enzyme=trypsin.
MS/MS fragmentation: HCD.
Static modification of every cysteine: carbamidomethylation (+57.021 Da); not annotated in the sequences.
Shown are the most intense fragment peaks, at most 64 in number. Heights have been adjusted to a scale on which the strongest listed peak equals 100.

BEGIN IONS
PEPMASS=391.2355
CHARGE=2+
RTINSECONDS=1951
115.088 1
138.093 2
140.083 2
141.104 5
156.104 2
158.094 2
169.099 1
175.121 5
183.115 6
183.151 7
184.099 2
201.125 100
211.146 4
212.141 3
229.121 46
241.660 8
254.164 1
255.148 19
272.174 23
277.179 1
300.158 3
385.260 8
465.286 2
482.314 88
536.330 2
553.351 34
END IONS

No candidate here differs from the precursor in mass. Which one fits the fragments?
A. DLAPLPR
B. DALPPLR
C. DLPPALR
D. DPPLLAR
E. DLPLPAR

Selected: A, DLAPLPR. Looking at matched b and y ions, we get 9 for A, 5 for B, 4 for C, 1 for D and 4 for E.

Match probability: 99%
Labelled peaks:
mz,ion
141.104,internal-AP-CO
158.094,y1-NH3
169.099,internal-AP
175.121,y1
183.151,internal-PL-CO
201.125,a2
211.146,internal-PL
229.121,b2
241.660,y4 2+
254.164,y2-H2O
255.148,y2-NH3
272.174,y2
277.179,y5 2+
300.158,b3
385.260,y3
465.286,y4-NH3
482.314,y4
536.330,y5-NH3
553.351,y5